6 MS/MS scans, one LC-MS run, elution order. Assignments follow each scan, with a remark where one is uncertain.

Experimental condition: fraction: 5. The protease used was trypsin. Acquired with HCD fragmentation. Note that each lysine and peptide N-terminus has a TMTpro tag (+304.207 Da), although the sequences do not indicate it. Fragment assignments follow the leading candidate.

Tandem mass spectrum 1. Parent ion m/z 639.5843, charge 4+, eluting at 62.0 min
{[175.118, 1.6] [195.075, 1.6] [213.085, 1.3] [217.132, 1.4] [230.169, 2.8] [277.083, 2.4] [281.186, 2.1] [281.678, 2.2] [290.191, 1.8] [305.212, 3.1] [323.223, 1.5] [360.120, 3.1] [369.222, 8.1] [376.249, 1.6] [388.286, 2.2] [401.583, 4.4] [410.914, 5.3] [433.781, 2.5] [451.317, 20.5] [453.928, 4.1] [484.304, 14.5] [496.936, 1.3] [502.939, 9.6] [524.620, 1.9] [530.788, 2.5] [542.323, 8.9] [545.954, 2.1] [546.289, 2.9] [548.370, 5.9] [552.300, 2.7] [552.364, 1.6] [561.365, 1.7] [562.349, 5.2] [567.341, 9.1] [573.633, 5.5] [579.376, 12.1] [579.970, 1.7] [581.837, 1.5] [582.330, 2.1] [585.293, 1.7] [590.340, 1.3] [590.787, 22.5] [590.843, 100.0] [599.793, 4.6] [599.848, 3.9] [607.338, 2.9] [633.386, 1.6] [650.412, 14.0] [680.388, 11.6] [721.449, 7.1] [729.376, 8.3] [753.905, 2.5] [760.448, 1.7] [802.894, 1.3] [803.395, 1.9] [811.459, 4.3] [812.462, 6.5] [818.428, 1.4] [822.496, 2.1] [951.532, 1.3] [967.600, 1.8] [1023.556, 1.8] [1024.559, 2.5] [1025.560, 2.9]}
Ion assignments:
ion	m/z
y1	451.317
b3^2+	484.304
y3	650.412
y2	579.376
b7-H3PO4^2+	680.388
b5-H3PO4^2+	567.341
b7^2+	729.376
y4	721.449
y2-NH3	562.349
whole tag	305.212
b2^2+	433.781
b8-H3PO4^2+	753.905
y2-NH3^2+	281.678
y5	822.496
b8^2+ isotope	803.395
y2^2+	290.191
b3	967.600
y2-H2O	561.365
y3-NH3	633.386
b9-H3PO4^2+	818.428
b8^2+	802.894
y6	951.532
Peptide candidates: {"KETPS(+79.97)PEM(+15.99)ETAAQK": "secure, 98%"}

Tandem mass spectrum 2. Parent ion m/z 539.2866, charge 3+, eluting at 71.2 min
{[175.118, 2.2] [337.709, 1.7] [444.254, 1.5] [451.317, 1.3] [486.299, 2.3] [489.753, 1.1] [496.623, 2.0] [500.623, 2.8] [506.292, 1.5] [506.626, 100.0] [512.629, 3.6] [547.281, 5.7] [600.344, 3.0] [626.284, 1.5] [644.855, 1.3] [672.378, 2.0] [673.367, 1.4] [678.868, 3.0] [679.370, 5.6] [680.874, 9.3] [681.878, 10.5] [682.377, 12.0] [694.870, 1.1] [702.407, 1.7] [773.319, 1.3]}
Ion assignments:
ion	m/z
precursor-H3PO4^3+	506.626
y5	547.281
b7-H3PO4^2+	486.299
y1	175.118
b11-H3PO4^2+	672.378
b5-H3PO4	702.407
y8^2+	444.254
Peptide candidates: {"SLGS(+79.97)ALRPSTSR": "outside chance, 35%", "S(+79.97)LGSALRPSTSR": "outside chance, 30%"}
The doubt is over which residue is modified.

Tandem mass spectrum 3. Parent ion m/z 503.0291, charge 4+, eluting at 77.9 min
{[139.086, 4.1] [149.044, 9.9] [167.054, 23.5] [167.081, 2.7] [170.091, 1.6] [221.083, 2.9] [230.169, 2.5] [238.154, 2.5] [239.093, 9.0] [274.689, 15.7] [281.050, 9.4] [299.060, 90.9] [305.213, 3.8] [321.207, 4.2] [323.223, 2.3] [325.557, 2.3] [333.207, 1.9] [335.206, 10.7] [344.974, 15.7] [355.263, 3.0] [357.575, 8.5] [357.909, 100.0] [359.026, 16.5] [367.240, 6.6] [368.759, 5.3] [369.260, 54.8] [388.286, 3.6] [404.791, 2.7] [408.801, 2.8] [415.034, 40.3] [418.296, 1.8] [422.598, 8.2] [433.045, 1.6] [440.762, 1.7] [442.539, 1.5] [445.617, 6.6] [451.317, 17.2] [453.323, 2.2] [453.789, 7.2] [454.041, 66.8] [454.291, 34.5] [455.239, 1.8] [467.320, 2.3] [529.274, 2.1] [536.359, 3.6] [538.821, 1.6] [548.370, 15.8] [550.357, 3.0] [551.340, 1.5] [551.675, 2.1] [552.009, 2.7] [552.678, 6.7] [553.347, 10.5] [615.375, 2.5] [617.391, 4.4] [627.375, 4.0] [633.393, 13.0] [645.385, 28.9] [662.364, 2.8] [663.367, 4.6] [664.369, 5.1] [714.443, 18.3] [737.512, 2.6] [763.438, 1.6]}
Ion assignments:
ion	m/z
b1^2+	369.260
y4-H3PO4	714.443
y1	451.317
y2	548.370
y2^2+	274.689
y3-H3PO4	617.391
whole tag	305.213
b5-H3PO4^2+	550.357
b1	737.512
b3^2+	467.320
y5^2+	455.239
Peptide candidates: {"KPVS(+79.97)PPS(+79.97)PK": "probable, 95%"}

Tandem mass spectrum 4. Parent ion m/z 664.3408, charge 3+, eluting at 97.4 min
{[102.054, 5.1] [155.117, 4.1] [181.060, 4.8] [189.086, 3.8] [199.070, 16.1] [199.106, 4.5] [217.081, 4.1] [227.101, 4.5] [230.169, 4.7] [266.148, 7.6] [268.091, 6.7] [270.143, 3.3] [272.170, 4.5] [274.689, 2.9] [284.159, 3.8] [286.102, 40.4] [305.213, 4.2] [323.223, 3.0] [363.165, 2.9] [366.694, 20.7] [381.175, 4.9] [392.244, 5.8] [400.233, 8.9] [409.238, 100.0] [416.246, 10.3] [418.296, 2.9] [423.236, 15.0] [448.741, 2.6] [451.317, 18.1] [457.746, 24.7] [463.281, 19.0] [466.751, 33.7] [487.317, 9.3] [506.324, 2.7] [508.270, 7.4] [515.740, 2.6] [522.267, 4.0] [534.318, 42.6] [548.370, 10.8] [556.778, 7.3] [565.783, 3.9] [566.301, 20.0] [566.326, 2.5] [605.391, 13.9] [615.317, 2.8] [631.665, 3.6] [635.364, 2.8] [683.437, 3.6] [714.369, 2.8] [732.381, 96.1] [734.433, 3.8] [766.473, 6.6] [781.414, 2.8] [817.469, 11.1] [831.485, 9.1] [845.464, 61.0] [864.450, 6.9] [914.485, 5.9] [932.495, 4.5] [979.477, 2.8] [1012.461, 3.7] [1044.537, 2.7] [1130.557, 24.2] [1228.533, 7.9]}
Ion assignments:
ion	m/z
y1	451.317
y3	605.391
y2	548.370
y5^2+	416.246
b2-H3PO4	487.317
y5	831.485
b5-H3PO4	864.450
E immonium	102.054
whole tag	305.213
y4	734.433
b4-H3PO4	683.437
y2^2+	274.689
b1	418.296
b4	781.414
Peptide candidates: {"LS(+79.97)PVT(+79.97)PTPEGPK": "favoured, 80%", "LS(+79.97)PVTPT(+79.97)PEGPK": "outside chance, 5%"}
The doubt is over which residue is modified.

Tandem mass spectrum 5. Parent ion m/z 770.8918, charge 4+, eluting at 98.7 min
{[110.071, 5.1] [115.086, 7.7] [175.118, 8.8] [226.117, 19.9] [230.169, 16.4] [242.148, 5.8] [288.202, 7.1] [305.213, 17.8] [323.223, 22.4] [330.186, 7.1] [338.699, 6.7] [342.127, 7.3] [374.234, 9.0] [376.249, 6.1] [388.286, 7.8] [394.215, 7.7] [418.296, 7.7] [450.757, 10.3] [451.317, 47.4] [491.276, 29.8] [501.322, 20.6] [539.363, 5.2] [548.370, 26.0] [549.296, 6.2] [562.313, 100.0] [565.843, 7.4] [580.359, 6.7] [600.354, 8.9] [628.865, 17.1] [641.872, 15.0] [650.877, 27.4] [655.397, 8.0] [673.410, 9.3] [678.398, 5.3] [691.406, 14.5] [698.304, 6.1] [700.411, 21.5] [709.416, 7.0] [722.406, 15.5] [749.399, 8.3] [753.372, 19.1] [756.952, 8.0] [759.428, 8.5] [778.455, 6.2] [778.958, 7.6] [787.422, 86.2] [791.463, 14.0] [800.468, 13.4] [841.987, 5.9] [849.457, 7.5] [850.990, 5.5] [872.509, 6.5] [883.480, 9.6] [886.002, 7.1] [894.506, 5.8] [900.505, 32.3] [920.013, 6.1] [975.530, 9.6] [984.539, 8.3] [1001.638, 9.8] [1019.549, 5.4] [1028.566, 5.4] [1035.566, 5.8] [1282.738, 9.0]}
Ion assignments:
ion	m/z
b3	562.313
b5	787.422
y1	451.317
b6	900.505
b2	491.276
y9-H3PO4^2+	650.877
y2	548.370
y10-H3PO4^2+	700.411
y6^2+	501.322
internal-PQ	226.117
whole tag	305.213
y12-H3PO4^2+	800.468
y6	1001.638
b6-NH3	883.480
y8-H3PO4^2+	600.354
a5	759.428
y10^2+	749.399
y11-H3PO4^2+	756.952
y12^2+	849.457
y7^2+	565.843
a6	872.509
b1	376.249
internal-QI	242.148
y14-H3PO4^2+	894.506
y13-H3PO4^2+	850.990
b7	1028.566
Peptide candidates: {"ADAPQIQS(+79.97)STSLVTS(+79.97)EPVTRPK": "probable, 90%"}

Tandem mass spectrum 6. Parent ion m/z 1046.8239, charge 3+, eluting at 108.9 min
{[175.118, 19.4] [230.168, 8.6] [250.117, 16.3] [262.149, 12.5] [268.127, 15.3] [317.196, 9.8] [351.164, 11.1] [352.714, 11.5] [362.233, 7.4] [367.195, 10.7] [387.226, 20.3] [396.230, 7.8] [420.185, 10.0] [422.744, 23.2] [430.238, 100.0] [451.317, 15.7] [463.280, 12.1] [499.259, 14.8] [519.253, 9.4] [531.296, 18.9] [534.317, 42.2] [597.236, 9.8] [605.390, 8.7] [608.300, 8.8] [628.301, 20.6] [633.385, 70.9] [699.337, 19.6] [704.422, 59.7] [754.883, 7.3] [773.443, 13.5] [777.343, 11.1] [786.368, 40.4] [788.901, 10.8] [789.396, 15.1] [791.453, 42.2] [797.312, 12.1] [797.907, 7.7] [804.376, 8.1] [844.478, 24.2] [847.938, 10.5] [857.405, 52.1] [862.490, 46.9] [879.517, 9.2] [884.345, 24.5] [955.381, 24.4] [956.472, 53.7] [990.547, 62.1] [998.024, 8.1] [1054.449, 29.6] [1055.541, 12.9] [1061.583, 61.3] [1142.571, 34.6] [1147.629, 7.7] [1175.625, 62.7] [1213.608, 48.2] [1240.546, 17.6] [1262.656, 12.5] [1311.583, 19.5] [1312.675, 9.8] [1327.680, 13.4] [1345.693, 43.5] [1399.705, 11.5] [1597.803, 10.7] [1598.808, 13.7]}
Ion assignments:
ion	m/z
y4	430.238
b4	633.385
b10	1175.625
b8	990.547
b9	1061.583
b5	704.422
y10-H3PO4	956.472
y9-H3PO4	857.405
y13-H3PO4	1213.608
b7	862.490
b12-H3PO4	1345.693
b6	791.453
b3	534.317
y8-H3PO4	786.368
y12-H3PO4	1142.571
y10	1054.449
y8	884.345
y9	955.381
b7-H2O	844.478
y6-H3PO4	628.301
y7-H3PO4	699.337
y13	1311.583
y1	175.118
y12	1240.546
y5-H3PO4	499.259
y17-H3PO4 isotope	1598.808
b6-H2O	773.443
y11-H3PO4	1055.541
y2	262.149
b11	1262.656
y7	797.312
b2	463.280
y15-H3PO4	1399.705
y17-H3PO4	1597.803
y5	597.236
y14-H3PO4	1312.675
a4	605.390
a10	1147.629
b1	362.233
Peptide candidates: {"GTAVASAQANST(+79.97)PTSVASVVASAES(+79.97)PASR": "probable, 90%"}